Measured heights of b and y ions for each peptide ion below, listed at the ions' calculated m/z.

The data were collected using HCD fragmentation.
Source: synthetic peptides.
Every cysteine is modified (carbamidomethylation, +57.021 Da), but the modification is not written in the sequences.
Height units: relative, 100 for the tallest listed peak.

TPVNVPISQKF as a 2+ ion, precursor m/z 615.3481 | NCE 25
-----
166.086,6% y1;
199.108,16% b2;
294.181,21% y2;
298.176,18% b3;
412.219,22% b4;
422.240,4% y3;
509.272,20% y4;
511.287,57% b5;
516.298,3% y9++;
532.809,2% b10++;
564.824,40% y10++;
608.340,4% b6;
622.356,3% y5;
719.409,100% y6;
721.424,17% b7;
808.456,7% b8;
818.477,14% y7;
932.520,39% y8;
936.515,18% b9;
1031.588,23% y9;
1128.641,2% y10
-----

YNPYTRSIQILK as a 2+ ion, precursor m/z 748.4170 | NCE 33
-----
147.113,53% y1;
260.197,46% y2;
278.114,56% b2;
373.281,12% y3;
375.166,4% b3;
501.340,7% y4;
562.280,23% b9++;
609.864,100% y10++;
618.822,10% b10++;
666.885,26% y11++;
882.410,5% b7;
958.604,10% y8;
995.495,11% b8;
1121.668,10% y9;
1123.553,45% b9;
1218.720,78% y10;
1236.637,41% b10;
1332.763,5% y11;
1349.721,31% b11
-----

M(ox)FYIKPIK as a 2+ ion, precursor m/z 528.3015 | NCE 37
-----
147.113,46% y1;
260.197,12% y2;
295.111,34% b2;
357.250,100% y3;
381.250,7% y6++;
454.784,3% y7++;
458.174,34% b3;
485.345,28% y4;
598.429,22% y5;
761.492,38% y6;
908.560,9% y7
-----

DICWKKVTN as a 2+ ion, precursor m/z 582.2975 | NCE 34
-----
133.061,61% y1;
229.118,38% b2;
234.108,64% y2;
333.177,4% y3;
388.227,9% y6++;
389.149,46% b3;
461.272,34% y4;
465.747,6% b7++;
468.242,100% y7++;
516.271,12% b8++;
524.784,21% y8++;
575.228,3% b4;
589.367,30% y5;
775.446,24% y6;
831.418,6% b6;
930.487,10% b7;
935.477,20% y7;
1031.534,3% b8
-----

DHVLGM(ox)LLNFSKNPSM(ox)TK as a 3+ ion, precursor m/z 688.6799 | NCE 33
-----
147.113,6% y1;
233.126,2% b4++;
248.160,8% y2;
253.093,100% b2;
335.155,6% b6++;
352.162,49% b3;
391.697,2% b7++;
395.196,4% y3;
448.239,1% b8++;
454.729,1% y8++;
465.246,8% b4;
482.228,3% y4;
522.267,8% b5;
528.263,3% y9++;
579.281,27% y5;
585.285,3% y10++;
641.827,2% y11++;
669.302,19% b6;
693.324,12% y6;
698.369,2% y12++;
771.886,1% y13++;
782.387,19% b7;
800.397,4% y14++;
821.419,5% y7;
856.939,5% y15++;
895.471,3% b8;
906.473,4% y16++;
908.451,11% y8;
1009.514,4% b9;
1055.519,7% y9;
1169.562,11% y10;
1282.646,3% y11
-----

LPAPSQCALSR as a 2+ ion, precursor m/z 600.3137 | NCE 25
-----
175.119,2% y1;
211.144,26% b2;
262.151,2% y2;
282.181,32% b3;
375.235,2% y3;
379.234,1% b4;
446.272,2% y4;
459.727,66% y8++;
495.245,32% y9++;
543.772,100% y10++;
594.325,1% b6;
606.303,6% y5;
734.361,3% y6;
821.393,7% y7;
825.392,1% b8;
918.446,74% y8;
938.476,2% b9;
989.483,32% y9;
1086.536,6% y10
-----

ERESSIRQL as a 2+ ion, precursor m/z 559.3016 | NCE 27
-----
132.102,2% y1;
260.160,4% y2;
286.151,7% b2;
415.194,5% b3;
416.262,6% y3;
429.725,33% b7++;
493.754,19% b8++;
494.780,100% y8++;
529.346,3% y4;
589.258,4% b5;
616.378,6% y5;
702.342,8% b6;
703.410,10% y6;
832.452,15% y7;
858.443,3% b7
-----

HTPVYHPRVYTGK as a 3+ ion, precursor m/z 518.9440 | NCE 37
-----
147.113,20% y1;
204.134,16% y2;
239.114,82% b2;
305.182,10% y3;
410.737,7% y7++;
435.235,3% b4;
479.267,13% y8++;
560.799,14% y9++;
598.298,6% b5;
610.333,5% y10++;
658.859,24% y11++;
704.860,6% b12++;
709.383,6% y12++;
820.468,100% y7;
957.526,30% y8;
1120.590,35% y9;
1219.658,12% y10
-----

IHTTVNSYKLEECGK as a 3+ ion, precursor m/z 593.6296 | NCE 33
-----
147.113,12% y1;
204.134,25% y2;
251.150,100% b2;
352.198,10% b3;
364.165,36% y3;
377.198,2% b7++;
432.218,11% y7++;
453.246,3% b4;
493.208,23% y4;
513.750,7% y8++;
522.777,2% b9++;
552.314,5% b5;
557.266,7% y9++;
614.287,13% y10++;
622.250,33% y5;
663.822,19% y11++;
714.345,26% y12++;
735.334,71% y6;
753.389,5% b7;
764.869,90% y13++;
816.888,2% b14++;
833.399,7% y14++;
863.429,33% y7;
916.452,4% b8;
1026.492,12% y8;
1113.525,14% y9;
1227.567,15% y10;
1326.636,6% y11;
1427.683,2% y12
-----

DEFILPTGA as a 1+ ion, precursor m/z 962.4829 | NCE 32
-----
147.076,2% y2;
245.077,46% b2;
248.124,12% y3;
345.177,65% y4;
392.145,100% b3;
458.261,13% y5;
505.229,21% b4;
618.313,2% b5
-----

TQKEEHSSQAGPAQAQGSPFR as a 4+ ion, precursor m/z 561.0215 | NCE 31
-----
175.119,5% y1;
210.124,6% y3++;
230.114,12% b2;
253.640,1% y4++;
322.187,3% y2;
346.180,2% y6++;
352.497,2% b9+++;
376.176,3% b10+++;
381.698,1% y7++;
395.183,8% b11+++;
419.240,17% y3;
427.534,5% b12+++;
451.213,3% b13+++;
487.251,1% b4;
493.899,1% b14+++;
506.272,10% y4;
517.578,3% b15+++;
528.241,10% b9++;
563.294,76% y5;
563.760,8% b10++;
579.271,2% b17+++;
592.271,100% b11++;
616.294,2% b5;
640.797,7% b12++;
676.315,30% b13++;
691.352,37% y6;
740.345,15% b14++;
753.353,4% b6;
762.389,33% y7;
775.863,5% b15++;
840.385,2% b7;
890.448,3% y8;
1055.475,2% b9;
1126.512,3% b10;
1183.534,4% b11
-----

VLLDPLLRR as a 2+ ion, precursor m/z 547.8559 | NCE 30
-----
175.119,12% y1;
213.160,8% b2;
326.244,1% b3;
327.724,100% y5++;
385.238,2% y6++;
441.271,3% b4;
441.780,3% y7++;
498.322,4% y8++;
654.441,8% y5;
769.468,2% y6;
882.552,2% y7;
920.593,2% b8
-----

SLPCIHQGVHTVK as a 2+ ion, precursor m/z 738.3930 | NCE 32
-----
147.113,5% y1;
201.123,7% b2;
246.181,4% y2;
347.229,6% y3;
458.207,2% b4;
484.288,5% y4;
509.793,2% y9++;
565.282,6% b10++;
589.809,4% y10++;
615.806,3% b11++;
638.335,100% y11++;
640.378,7% y6;
665.340,1% b12++;
694.877,2% y12++;
708.350,1% b6;
768.436,5% y7;
893.430,1% b8;
905.495,17% y8;
992.498,3% b9;
1018.579,6% y9;
1129.557,4% b10;
1178.610,3% y10;
1275.663,14% y11
-----